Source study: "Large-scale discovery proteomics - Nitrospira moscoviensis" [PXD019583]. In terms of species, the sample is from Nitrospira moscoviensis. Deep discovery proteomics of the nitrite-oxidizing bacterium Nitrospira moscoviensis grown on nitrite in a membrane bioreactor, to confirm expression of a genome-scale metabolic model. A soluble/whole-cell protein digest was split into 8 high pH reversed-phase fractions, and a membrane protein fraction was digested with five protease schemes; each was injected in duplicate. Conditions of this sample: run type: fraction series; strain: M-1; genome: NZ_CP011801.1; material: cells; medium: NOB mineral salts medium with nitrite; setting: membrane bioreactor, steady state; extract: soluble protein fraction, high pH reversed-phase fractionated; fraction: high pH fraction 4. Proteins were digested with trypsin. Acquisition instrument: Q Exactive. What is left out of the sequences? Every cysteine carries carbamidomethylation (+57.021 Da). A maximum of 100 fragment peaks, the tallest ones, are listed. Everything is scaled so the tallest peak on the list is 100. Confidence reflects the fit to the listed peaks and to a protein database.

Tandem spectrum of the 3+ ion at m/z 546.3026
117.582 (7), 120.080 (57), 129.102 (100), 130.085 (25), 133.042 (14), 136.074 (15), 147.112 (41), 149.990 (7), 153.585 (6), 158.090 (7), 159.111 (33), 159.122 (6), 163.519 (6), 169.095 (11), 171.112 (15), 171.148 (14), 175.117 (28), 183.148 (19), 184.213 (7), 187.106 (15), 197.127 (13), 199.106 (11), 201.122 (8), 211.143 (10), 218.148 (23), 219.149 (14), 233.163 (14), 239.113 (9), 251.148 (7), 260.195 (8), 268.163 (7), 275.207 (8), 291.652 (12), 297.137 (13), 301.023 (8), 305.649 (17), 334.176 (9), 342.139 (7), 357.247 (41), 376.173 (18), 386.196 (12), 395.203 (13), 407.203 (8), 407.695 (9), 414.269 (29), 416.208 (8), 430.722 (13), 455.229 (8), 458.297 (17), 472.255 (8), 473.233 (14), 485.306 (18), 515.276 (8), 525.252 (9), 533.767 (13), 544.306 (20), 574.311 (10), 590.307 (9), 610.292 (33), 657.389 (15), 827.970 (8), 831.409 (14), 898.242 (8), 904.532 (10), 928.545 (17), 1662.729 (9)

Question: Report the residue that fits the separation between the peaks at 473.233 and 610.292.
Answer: Delta = 137.059; match: histidine (H) (residue mass 137.059).

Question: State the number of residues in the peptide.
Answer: Number of residues: 16.

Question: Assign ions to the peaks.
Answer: y1 (147.112); y2 (260.195); y3 (357.247); y4 (458.297); y9 (928.545); b5 (473.233); b6 (610.292); b6²⁺ (305.649); b11²⁺ (533.767); b12²⁺ (590.307); y1-H2O (129.102); y1-NH3 (130.085); b2-NH3 (169.095); b5-H2O (455.229); b6-NH3²⁺ (297.137); b11-NH3²⁺ (525.252)

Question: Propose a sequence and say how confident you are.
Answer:
#1 KGTADHVSGVNLTPLK (confidence 99%)

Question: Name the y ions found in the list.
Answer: y1, y2, y3, y4 and y9.

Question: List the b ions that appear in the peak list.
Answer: b5, b6, b11 and b12.

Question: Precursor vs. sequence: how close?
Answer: Referenced to the computed m/z of 546.3054, the error is -5.2 ppm.

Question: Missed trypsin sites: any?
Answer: The number of missed sites is 1: after K1.